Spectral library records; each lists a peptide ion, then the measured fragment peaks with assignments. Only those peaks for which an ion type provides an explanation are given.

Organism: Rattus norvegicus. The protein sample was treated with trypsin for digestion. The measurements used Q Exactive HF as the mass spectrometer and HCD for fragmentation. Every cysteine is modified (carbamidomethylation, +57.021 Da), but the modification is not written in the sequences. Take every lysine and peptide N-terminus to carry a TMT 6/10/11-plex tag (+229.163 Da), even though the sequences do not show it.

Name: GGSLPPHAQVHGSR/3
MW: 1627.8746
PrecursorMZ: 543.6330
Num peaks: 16
110.071 872 Imm-H
112.088 265 Imm-R-NH3
175.120 680 y1
230.171 661 intact tag
431.250 716 b3
438.254 368 b7++
446.232 198 y8++
456.234 221 y4
494.760 244 y9++
534.282 195 y10-H2O++
537.798 287 b9++
555.301 241 y5
683.359 612 y6
754.399 999 y7
891.451 571 y8
988.499 680 y9
Est. probability: 99%

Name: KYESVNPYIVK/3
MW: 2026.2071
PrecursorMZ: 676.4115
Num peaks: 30
136.076 95 Imm-Y
212.104 28 internal NP
230.171 306 intact tag
233.129 113 internal PY-CO
261.124 143 internal PY
374.209 74 internal PYI
375.170 40 internal NPY
376.277 581 y1
424.777 137 y5++
440.270 129 b3++
475.345 616 y2
483.788 331 b4++
533.322 270 b5++
581.836 52 b6-NH3++
587.435 40 b1
588.430 487 y3
590.343 999 b6++
638.870 154 b7++
670.406 82 prec-H2O+++
670.738 270 prec-NH3+++
711.894 32 b8-NH3++
712.397 39 b8-NH3++ 13C
720.404 245 b8++
751.494 229 y4
776.945 107 b9++
848.546 534 y5
879.541 43 b3
962.587 124 y6
966.575 59 b4
1179.681 249 b6
Est. probability: 99%

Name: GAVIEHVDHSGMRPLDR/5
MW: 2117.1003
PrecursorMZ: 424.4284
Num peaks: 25
102.055 203 Imm-E
104.053 66 Imm-M
110.072 906 Imm-H
112.087 77 Imm-R-NH3
175.119 531 y1
230.171 355 intact tag
287.192 129 b1
330.235 215 a2
352.162 64 internal HVD
358.229 931 b2
366.175 46 internal EHV
418.747 81 b6++
422.728 166 y7++
457.298 999 b3
466.244 293 y8++
473.903 274 y12+++
525.791 161 b8++
534.773 278 y9++
570.382 186 b4
583.279 61 y10-H2O++
592.286 304 y10++
632.817 49 y11-H2O++
633.312 50 y11-NH3++
641.822 296 y11++
699.422 121 b5
Est. probability: 99%

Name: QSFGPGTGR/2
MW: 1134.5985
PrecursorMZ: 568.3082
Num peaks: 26
101.072 66 Imm-Q
112.088 187 Imm-R-NH3
120.081 76 Imm-F
157.109 43 y1-H2O
158.093 227 y1-NH3
175.119 784 y1
215.114 110 y2-NH3
230.171 999 intact tag
232.140 47 y2
316.162 67 y3-NH3
330.235 136 a1
358.228 311 b1
445.262 173 b2
470.238 56 y5-NH3
487.264 86 y5
527.261 51 y6-NH3
544.286 153 y6
559.301 251 prec-H2O++
559.801 341 prec-NH3++
564.329 71 a3
592.329 150 b3
649.351 334 b4
691.348 173 y7
778.388 353 y8
803.428 133 b6
904.477 76 b7
Est. probability: 99%